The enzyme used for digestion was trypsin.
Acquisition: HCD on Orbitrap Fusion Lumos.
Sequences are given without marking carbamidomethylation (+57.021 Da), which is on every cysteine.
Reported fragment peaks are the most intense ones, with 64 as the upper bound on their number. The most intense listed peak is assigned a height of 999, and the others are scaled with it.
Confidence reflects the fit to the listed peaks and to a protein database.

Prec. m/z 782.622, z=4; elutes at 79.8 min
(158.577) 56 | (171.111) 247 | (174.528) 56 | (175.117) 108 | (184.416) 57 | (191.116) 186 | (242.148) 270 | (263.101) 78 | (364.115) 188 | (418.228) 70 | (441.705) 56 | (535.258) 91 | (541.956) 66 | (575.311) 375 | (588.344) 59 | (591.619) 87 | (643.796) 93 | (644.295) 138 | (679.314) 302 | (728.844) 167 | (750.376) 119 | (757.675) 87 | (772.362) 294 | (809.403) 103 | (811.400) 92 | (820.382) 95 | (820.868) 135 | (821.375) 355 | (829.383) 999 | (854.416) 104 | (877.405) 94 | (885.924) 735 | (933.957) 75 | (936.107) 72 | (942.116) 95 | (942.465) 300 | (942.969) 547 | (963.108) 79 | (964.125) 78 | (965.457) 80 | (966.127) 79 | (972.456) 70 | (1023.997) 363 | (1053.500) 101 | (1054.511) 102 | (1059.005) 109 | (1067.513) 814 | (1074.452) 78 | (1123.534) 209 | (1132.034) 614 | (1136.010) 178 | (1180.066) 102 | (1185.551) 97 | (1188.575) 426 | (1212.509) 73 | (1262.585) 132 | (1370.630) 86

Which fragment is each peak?
175.117 y1 +R
575.311 y5
821.375 y7 +MD
643.796 y11(2+)
679.314 y12(2+) +A
728.844 y13(2+) +V
772.362 y14(2+) +S
829.383 y15(2+) +N
885.924 y16(2+) +L
942.465 y17(2+) +I
1023.997 y18(2+) +Y
1067.513 y19(2+) +S
1132.034 y20(2+) +E
1188.575 y21(2+) +L
171.111 b2 +GI
242.148 b3 +A
942.116 b26(3+)
820.382 y15-H2O(2+)
820.868 y15-NH3(2+)
877.405 y16-NH3(2+)
933.957 y17-NH3(2+)
1059.005 y19-NH3(2+)
1180.066 y21-NH3(2+)
263.101 int. FD
364.115 int. DTM[+15.9949]
644.295 y11(2+) M+1
942.969 y17(2+) M+1

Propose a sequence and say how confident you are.
GIAFDTM[+15.9949]LESYILNSVAGRHDMDSLAER
Probability: 99%
Lower-ranked matches: none

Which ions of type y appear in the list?
y1, y5, y7, y11, y12, y13, y14, y15, y16, y17, y18, y19, y20 and y21.

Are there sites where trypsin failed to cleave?
Yes; the enzyme missed 1, after R19.